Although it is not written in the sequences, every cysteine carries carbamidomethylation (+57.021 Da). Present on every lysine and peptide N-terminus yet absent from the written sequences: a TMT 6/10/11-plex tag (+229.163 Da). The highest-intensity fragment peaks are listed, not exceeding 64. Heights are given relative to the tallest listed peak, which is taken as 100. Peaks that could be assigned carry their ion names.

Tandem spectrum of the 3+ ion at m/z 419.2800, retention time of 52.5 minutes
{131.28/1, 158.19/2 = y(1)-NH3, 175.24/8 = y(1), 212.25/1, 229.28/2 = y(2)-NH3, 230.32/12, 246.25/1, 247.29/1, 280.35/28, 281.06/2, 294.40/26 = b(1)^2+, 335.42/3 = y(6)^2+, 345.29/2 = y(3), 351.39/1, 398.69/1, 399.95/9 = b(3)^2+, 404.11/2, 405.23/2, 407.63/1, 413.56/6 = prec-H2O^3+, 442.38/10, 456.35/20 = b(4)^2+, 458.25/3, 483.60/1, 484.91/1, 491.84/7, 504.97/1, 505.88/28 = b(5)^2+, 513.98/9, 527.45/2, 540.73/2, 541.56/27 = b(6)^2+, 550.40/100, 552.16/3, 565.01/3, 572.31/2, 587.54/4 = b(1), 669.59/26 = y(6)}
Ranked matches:
1. KPNIVAR 0.99
Modified residues: only the fixed ones
Chemical formula: C51[13C]8H104N14[15N]2O13
Error: +0.3 ppm
Intensity explained: 45%
Bond coverage: 5 of 6
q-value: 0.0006
Species: Paratrimastix pyriformis
Precursor neutral mass: 1254.818 Da

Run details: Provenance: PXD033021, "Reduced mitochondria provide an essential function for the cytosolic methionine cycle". Species sampled: Paratrimastix pyriformis. Sample details: material: cells; tmt channels: differential centrifugation subcellular fractions (LOPIT). Peptides were generated by digestion with trypsin. Instrument: Orbitrap Fusion, CID. Fragments were measured at unit resolution, so match them within 0.5 m/z.